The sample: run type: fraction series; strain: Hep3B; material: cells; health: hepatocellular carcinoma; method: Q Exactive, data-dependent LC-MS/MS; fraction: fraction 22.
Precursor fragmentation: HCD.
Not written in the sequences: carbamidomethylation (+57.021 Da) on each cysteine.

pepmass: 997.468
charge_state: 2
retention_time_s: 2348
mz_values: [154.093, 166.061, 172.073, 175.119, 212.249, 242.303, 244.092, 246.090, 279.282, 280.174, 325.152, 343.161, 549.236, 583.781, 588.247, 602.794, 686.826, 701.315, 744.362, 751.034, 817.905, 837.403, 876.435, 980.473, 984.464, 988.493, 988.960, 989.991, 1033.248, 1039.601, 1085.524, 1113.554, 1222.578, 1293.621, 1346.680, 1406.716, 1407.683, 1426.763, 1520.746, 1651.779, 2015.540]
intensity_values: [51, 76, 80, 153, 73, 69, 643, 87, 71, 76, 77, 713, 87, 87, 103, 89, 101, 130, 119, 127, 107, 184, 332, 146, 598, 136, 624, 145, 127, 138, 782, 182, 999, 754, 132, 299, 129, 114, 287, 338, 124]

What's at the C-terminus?
Arginine, written R.

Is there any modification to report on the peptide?
Negative.

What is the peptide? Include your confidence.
{"NEVMNLAHTFLQNFCR": "confident, 99%"}

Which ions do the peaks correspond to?
y1	175.119
b2	244.092
internal-MN	246.090
b3-H2O	325.152
b3	343.161
b5	588.247
y9-H2O²⁺	602.794
b6	701.315
y6	837.403
y7	984.464
parent-NH3²⁺	988.960
y8	1085.524
y9	1222.578
y10	1293.621
y11	1406.716
y12	1520.746
y13	1651.779

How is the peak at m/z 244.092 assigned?
m/z 244.092, ion b2, the first 2 residues (NE), charge 1+.